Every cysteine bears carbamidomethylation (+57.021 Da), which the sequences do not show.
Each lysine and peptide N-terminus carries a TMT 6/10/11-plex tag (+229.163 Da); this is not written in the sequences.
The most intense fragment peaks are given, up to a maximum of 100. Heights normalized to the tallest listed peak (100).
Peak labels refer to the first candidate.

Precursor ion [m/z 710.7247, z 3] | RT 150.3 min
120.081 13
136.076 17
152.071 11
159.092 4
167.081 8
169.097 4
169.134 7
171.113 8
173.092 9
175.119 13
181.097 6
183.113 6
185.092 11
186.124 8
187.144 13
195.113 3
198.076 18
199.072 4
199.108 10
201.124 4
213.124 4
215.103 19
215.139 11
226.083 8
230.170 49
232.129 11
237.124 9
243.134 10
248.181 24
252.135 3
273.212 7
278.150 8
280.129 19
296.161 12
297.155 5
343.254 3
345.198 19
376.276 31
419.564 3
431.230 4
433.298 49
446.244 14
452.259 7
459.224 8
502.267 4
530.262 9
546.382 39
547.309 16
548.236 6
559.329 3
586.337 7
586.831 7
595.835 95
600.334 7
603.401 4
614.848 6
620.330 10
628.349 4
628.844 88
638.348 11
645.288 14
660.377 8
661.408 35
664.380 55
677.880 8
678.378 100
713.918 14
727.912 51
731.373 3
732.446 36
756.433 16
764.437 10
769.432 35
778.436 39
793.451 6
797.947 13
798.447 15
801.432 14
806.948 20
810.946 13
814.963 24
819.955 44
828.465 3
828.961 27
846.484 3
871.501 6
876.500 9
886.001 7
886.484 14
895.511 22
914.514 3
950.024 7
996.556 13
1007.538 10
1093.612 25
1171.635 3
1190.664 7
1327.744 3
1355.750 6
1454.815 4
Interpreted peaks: 215.103 = y2-NH3, 230.170 = tag ion, 232.129 = y2, 297.155 = internal PAQ, 345.198 = b1, 446.244 = b2, 452.259 = b6++, 559.329 = b3, 600.334 = b9++, 620.330 = b10-NH3++, 628.844 = b10++, 660.377 = b4, 678.378 = b11++, 727.912 = b12++, 769.432 = b13-H2O++, 778.436 = b13++, 819.955 = b14-H2O++, 828.961 = b14++, 876.500 = b15-H2O++, 886.484 = b6-NH3, 950.024 = b16++, 1355.750 = b11, 1454.815 = b12
Peptide call: DTLTSRPAQGVVTTLENV, probability 0.99
Theoretical neutral mass: 2129.1531 Da; Cleavages seen: 12 of 17; Source protein: Fibronectin (FN1, P02751); Protein positions: 1888-1905; Neutral mass: 2129.152 Da; Stretches of unproven order: S5-R6, P7-Q9, L15-E16, N17-V18

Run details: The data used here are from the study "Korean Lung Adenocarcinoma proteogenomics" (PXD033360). Origin (species): Homo sapiens. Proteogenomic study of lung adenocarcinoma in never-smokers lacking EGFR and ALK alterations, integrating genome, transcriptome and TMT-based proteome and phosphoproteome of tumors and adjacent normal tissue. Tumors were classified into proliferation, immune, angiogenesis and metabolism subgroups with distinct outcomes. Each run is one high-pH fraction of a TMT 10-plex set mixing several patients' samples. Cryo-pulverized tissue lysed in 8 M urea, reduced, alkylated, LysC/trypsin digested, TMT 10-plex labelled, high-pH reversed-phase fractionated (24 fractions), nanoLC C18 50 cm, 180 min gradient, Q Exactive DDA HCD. Conditions of this sample: material: lung tissue; clinical group: never-smoker lung adenocarcinoma without EGFR or ALK alteration; extract: tryptic peptides, high-pH reversed-phase fraction, global proteome; fraction: 6. Digest: trypsin. The mass spectrometer used was Q Exactive, with HCD as the fragmentation method.